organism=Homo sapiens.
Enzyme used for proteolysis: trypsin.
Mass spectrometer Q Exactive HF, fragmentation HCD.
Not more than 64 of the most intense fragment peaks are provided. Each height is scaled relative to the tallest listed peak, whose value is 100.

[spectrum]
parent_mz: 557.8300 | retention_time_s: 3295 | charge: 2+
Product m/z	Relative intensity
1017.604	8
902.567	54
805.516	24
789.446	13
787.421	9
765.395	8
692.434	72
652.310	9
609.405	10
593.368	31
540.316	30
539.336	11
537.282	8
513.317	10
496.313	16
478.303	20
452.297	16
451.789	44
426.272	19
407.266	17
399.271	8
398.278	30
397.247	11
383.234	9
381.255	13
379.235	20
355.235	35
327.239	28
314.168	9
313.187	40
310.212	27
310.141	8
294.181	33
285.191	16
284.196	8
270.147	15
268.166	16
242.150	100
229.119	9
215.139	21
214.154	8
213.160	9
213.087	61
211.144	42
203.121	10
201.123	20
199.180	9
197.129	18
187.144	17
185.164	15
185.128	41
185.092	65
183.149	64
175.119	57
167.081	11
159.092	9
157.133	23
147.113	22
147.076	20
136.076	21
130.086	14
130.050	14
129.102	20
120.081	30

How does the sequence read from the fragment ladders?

Converting the precursor at m/z 557.8300 (2+) to neutral mass gives 1113.645 Da.

Start at 19.018 (water plus a proton) and follow the y series from the C-terminus:
y1 147.113: +128.095 = K
y2 294.181: +147.068 = F
y3 407.266: +113.085 = L/I
y5 593.368: +186.102 = tentatively S + V, order unknown
y6 692.434: +99.066 = V
y7 805.516: +113.082 = L/I
y8 902.567: +97.051 = P
y9 1017.604: +115.037 = D
Subtracting the last y ion from MH+: 97.05 = P

b ions read from the N-terminal end; the starting point is a proton (1.007):
b2 213.087: +212.080 = tentatively D + P, order unknown
b3 310.141: +97.054 = P

These steps get as far as PDPLV(186.102 Da)LFK, leaving the gaps open. L = Leu or Ile.

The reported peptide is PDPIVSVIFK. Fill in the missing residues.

SV accounts for the 186.102 gap (calc. 186.100).
Whole peptide: calculated 1113.643 Da, measured 1113.645.

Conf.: secure
Annotation: y1 = 147.113 | y2 = 294.181 | y3 = 407.266 | y5 = 593.368 | y6 = 692.434 | y7 = 805.516 | y8 = 902.567 | y8++ = 451.789 | y9 = 1017.604 | b2 = 213.087 | b3 = 310.141 | y1-H2O = 129.102 | y1-NH3 = 130.086 | a2 = 185.092 | int. PIV = 310.212 | int. PIVS = 397.247 | int. PIVSV = 496.313 | Imm-F = 120.081